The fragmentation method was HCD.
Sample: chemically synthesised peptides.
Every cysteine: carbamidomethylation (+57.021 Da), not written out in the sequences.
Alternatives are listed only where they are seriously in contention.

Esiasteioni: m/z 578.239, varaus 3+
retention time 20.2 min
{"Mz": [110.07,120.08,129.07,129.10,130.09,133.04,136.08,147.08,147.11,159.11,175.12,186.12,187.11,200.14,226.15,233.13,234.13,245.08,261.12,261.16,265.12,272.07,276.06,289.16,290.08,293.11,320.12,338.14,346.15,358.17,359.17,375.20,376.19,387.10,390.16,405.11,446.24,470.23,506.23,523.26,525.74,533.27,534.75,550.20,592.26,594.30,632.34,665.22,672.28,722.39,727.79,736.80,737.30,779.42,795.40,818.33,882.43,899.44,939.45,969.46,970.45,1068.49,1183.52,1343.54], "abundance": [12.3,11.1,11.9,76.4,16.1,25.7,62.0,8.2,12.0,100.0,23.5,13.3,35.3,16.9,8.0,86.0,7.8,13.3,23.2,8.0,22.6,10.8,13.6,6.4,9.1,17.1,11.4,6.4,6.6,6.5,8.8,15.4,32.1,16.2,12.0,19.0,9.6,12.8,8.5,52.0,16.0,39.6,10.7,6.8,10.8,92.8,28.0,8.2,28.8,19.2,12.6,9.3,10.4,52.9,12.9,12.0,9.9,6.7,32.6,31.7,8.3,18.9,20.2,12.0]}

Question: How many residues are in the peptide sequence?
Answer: Length: 14 residues.

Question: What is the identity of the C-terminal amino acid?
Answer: R (arginine).

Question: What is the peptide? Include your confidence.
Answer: {"PYECDECGKAFSNR": 0.99}

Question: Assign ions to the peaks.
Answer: y5 594.30, a2 233.13, immonium Y 136.08, y7 779.42, y4 523.26, y8 939.45, y3 376.19, y11²⁺ 672.28, immonium C(cam) 133.04, y1 175.12, b2 261.12, internal-YE-CO 265.12, y10 1183.52, y6 722.39, internal-ECD 405.11, y9 1068.49, internal-YE 293.11, internal-KA 200.14, internal-ECD-H2O 387.10, y9-H2O²⁺ 525.74, internal-CD 276.06, internal-GK 186.12, internal-DE 245.08, y8²⁺ 470.23, y12-H2O²⁺ 727.79, y13²⁺ 818.33, b3 390.16, y11 1343.54, immonium F 120.08, y10²⁺ 592.26, internal-EC-H2O 272.07, y9²⁺ 534.75, y12²⁺ iso1 737.30, y12²⁺ 736.80, internal-EC 290.08, y3-NH3 359.17, y4-NH3 506.23, b5 665.22, b4 550.20, internal-CGK 346.15, y2 289.16

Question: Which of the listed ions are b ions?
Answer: b2, b3, b4 and b5.

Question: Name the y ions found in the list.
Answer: y1, y2, y3, y4, y5, y6, y7, y8, y9, y10, y11, y12 and y13.

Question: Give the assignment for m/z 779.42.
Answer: The identity of the m/z 779.42 peak is y7: the last 7 residues (GKAFSNR), charge 1+.